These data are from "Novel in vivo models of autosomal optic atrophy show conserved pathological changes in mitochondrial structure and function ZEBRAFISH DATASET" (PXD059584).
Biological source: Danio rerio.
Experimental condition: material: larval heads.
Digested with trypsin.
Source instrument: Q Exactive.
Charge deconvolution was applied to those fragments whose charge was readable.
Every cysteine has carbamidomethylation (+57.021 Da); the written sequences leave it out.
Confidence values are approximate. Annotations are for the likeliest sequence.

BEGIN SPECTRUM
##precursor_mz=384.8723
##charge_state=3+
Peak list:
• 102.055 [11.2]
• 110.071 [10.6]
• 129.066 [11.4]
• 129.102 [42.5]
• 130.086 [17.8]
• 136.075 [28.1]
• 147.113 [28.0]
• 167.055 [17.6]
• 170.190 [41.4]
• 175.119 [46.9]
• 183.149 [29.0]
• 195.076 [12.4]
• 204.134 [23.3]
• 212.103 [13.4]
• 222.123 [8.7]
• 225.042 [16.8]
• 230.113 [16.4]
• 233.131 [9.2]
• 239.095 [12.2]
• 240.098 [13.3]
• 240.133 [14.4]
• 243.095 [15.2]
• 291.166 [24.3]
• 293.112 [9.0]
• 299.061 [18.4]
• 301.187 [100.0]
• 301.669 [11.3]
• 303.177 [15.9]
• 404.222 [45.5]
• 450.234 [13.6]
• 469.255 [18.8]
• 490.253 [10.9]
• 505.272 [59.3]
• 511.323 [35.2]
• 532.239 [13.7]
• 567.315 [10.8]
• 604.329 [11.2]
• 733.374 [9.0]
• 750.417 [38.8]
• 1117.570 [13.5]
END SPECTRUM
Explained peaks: 505.27: y4, 175.12: y1, 404.22: y3, 136.08: immonium Y, 303.18: y2, 240.13: b2-NH3, 532.24: b4-NH3, 102.06: immonium E, 733.37: y6
Peptide: QKYEVTTQR
Match confidence: confident, 99%
Other candidates: none
Theoretical neutral mass: 1151.5935 Da
Explained intensity: 27%
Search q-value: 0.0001
From protein: Troponin T type 3b (Skeletal, fast) isoform X1 (tnnt3b, A0AB32TUE0)
Position in protein: 269-277
Neutral mass: 1151.595 Da